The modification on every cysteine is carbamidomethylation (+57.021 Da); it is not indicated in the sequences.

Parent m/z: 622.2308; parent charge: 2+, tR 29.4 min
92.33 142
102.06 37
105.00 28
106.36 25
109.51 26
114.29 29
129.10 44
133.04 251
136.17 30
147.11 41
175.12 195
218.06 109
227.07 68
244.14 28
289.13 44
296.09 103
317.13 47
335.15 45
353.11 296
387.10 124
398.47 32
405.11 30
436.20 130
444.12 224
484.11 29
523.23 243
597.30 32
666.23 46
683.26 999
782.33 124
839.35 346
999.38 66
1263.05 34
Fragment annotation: 175.12 [y1 +R], 335.15 [y2 +C], 436.20 [y3 +T], 523.23 [y4 +S], 683.26 [y5 +C], 782.33 [y6 +V], 839.35 [y7 +G], 999.38 [y8 +C], 666.23 [y5-NH3], 227.07 [b2-H2O], 387.10 [b3-H2O], 444.12 [b4-H2O], 102.06 [a1], 218.06 [int(CG)], 317.13 [int(CGV)], 133.04 [C(cam) immonium]
Top hit: EDCGVCSTCR
Match probability: 99%
Mods: only the fixed ones; Chemical formula: C44H74N16O20S3; Monoisotopic mass: 1242.4427 Da; Bonds covered: 8 of 9; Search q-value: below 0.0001; From protein: Methyl-CpG-binding domain protein 1 (Mbd1, Q9Z2E2); Residues: 204-213; Taxon: Mus musculus; Observed mass: 1242.447 Da

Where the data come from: Sample organism: Mus musculus. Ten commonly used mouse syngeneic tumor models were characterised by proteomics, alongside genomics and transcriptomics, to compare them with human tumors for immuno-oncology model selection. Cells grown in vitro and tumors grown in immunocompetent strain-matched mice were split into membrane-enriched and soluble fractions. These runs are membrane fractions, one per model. The sample: strain: A20; tumor type: B cell lymphoma; extract: membrane-enriched fraction. Digested with trypsin. Spectra were acquired by HCD fragmentation; the instrument was Q Exactive.